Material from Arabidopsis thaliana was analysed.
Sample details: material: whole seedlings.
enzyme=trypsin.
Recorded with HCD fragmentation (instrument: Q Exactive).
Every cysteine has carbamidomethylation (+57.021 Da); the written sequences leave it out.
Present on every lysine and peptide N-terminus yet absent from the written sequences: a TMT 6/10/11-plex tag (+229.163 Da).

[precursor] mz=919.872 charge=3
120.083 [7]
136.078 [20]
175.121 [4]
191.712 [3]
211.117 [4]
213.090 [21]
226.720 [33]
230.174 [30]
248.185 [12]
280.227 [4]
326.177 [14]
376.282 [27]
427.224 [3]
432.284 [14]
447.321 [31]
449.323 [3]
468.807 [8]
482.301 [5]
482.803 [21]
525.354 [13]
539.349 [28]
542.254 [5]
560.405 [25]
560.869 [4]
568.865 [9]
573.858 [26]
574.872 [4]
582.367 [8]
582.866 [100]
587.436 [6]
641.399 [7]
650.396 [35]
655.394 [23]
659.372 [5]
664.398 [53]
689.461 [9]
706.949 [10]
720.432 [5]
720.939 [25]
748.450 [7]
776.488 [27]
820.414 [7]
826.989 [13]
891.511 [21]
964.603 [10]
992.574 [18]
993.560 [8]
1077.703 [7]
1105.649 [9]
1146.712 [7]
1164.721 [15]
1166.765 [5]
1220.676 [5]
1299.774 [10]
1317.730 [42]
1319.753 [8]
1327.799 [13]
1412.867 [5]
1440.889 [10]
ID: KFETLSYLPDLTDSELAK 99%
Mods: only the fixed ones | Elemental formula: C118[13C]12H208N23[15N]3O38 | Explained intensity: 76% | Bonds covered: 16 of 17 | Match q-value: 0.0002 | Observed mass: 2756.594 Da | Residues whose order the peaks leave open: F2-E3
Peak identities: 376.282: y1; 447.321: y2; 560.405: y3; 689.461: y4; 776.488: y5; 891.511: y6; 992.574: y7; 1105.649: y8; 1220.676: y9; 1317.730: y10; 659.372: y10^2; 587.436: b1; 432.284: b3^2; 964.603: b4; 482.803: b4^2; 1077.703: b5; 539.349: b5^2; 1164.721: b6; 582.866: b6^2; 1327.799: b7; 664.398: b7^2; 1440.889: b8; 720.939: b8^2; 826.989: b10^2; 1146.712: b6-H2O; 573.858: b6-H2O^2; 655.394: b7-H2O^2; 1412.867: a8; 213.090: internal-PD; 326.177: internal-LPD; 427.224: internal-PDLT; 542.254: internal-PDLTD; 120.083: F immonium; 136.078: Y immonium; 230.174: whole tag